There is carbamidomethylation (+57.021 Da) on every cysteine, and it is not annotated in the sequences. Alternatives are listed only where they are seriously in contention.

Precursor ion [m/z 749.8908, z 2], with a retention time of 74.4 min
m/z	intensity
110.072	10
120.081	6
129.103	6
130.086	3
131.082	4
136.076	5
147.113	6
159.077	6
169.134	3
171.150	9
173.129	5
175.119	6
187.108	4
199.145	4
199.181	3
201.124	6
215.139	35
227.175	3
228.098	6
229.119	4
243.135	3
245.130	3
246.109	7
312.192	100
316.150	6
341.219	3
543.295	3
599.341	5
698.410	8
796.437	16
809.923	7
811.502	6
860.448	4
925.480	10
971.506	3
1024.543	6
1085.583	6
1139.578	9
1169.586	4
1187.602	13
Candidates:
1) KDLEIVLCSEPPV (strong)
PTMs: only the fixed ones; Molecular formula: C66H111N15O22S; Monoisotopic mass: 1497.7749 Da; Bonds covered: 4 of 12; Source protein: Calretinin (Calb2, Q08331); Protein positions: 259-271; Protein's organism: Mus musculus; Observed mass: 1497.767 Da; Stretches of unproven order: K1-I5, L7-E10, P12-V13
Peak labels: 201.12 [DL-28 internal], 215.14 [y2], 229.12 [DL internal], 243.14 [LE internal], 312.19 [y3], 599.34 [b5], 698.41 [b6], 1169.59 [b10-18], 1187.60 [b10]

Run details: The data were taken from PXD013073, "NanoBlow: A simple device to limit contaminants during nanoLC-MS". The sample was sourced from Mus musculus. Experimental condition: material: brain tryptic digest; dose: 100 ng peptide injected. The sample was digested using trypsin. Which instrument and fragmentation? Q Exactive and HCD.